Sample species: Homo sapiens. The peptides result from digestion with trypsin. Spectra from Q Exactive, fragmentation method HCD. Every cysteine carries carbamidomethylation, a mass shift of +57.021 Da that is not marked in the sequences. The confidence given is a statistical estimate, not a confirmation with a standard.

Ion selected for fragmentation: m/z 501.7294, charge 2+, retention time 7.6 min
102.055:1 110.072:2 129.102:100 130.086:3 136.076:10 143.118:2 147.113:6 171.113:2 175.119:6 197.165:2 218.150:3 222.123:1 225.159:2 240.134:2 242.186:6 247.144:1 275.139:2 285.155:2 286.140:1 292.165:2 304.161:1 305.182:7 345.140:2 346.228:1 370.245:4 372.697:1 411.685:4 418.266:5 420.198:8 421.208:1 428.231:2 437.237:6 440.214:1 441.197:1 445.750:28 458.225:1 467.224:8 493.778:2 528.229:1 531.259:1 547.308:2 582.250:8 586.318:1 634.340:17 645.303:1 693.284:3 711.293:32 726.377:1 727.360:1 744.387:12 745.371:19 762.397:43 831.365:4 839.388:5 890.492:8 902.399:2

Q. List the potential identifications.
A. YKEDYER
Confidence: 0.99

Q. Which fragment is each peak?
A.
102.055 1 Imm-E
110.072 2 ?
129.102 100 ?
130.086 3 ?
136.076 10 Imm-Y
143.118 2 ?
147.113 6 ?
171.113 2 ?
175.119 6 y1+
197.165 2 ?
218.150 3 ?
222.123 1 ?
225.159 2 ?
240.134 2 ?
242.186 6 ?
247.144 1 ?
275.139 2 b2-NH3+
285.155 2 ?
286.140 1 ?
292.165 2 b2+
304.161 1 y2+
305.182 7 ?
345.140 2 ?
346.228 1 ?
370.245 4 ?
372.697 1 ?
411.685 4 y6-NH3++
418.266 5 ?
420.198 8 y6++
421.208 1 b3+
428.231 2 ?
437.237 6 ?
440.214 1 ?
441.197 1 ?
445.750 28 ?
458.225 1 ?
467.224 8 y3+
493.778 2 ?
528.229 1 ?
531.259 1 ?
547.308 2 ?
582.250 8 y4+
586.318 1 ?
634.340 17 ?
645.303 1 ?
693.284 3 y5-H2O+
711.293 32 y5+
726.377 1 ?
727.360 1 ?
744.387 12 ?
745.371 19 ?
762.397 43 ?
831.365 4 ?
839.388 5 y6+
890.492 8 ?
902.399 2 ?
Likely co-fragmented peptide: IKQSELSAK/2 at m/z 502.29, with y1+ 147.113, y2+ 218.150, b2+ 242.186, y3+ 305.182, b3+ 370.245, y4+ 418.266, y5+ 547.308, b5+ 586.318, y6+ 634.340, y7+ 762.397, y8+ 890.492